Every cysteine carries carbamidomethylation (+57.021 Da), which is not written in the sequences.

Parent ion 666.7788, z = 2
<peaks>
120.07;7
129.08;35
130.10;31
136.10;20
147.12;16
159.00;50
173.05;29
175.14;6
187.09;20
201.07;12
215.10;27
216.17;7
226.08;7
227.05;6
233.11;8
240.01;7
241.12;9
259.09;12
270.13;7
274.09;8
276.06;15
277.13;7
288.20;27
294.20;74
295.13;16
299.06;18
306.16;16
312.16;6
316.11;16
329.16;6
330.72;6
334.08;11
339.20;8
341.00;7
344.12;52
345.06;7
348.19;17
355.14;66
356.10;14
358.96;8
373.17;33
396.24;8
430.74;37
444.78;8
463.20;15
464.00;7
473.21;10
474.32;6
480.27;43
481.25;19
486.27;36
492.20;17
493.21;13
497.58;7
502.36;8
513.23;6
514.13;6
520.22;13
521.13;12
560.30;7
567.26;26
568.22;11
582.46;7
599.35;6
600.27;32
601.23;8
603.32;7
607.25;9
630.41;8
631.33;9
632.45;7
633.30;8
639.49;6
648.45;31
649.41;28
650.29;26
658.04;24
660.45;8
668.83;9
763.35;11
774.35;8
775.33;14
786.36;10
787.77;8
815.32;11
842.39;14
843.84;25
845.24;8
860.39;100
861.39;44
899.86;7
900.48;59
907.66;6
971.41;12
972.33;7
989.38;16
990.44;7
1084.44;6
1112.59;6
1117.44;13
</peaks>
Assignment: (fo)-WEEPYHDGGSK [0.90]
PTMs: formylation on the N-terminus
Chemical formula: C59H77N15O21
Theoretical neutral mass: 1331.5418 Da
Precursor mass error: +0.9 ppm
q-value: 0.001
Protein: Titin (TTN, Q8WZ42)
Residues: 29788-29798
Organism: Homo sapiens
Measured neutral mass: 1331.543 Da
Order taken from the database: G8-S10
Fragment matches:
147.12  y1
348.19  y4
463.20  y5
600.27  y6
763.35  y7
860.39  y8
430.74  y8²⁺
989.38  y9
215.10  b1
344.12  b2
473.21  b3
129.08  y1-H2O
274.09  y3-NH3
971.41  y9-H2O
187.09  a1
316.11  a2
842.39  y8-H2O or a6
658.04  p-H2O²⁺
136.10  Y immonium
159.00  W immonium
601.23  y6 13C
861.39  y8 13C
990.44  y9 13C

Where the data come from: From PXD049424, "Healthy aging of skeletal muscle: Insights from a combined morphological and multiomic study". Origin (species): Homo sapiens. Recorded for this sample: material: skeletal muscle biopsy; clinical group: healthy (no neuromuscular disorder); extract: whole tissue protein lysate, tryptic digest. The digest was prepared with trypsin. Spectra were recorded on Orbitrap Fusion Lumos using HCD fragmentation. The fragment scans are low resolution (about ±0.5 m/z).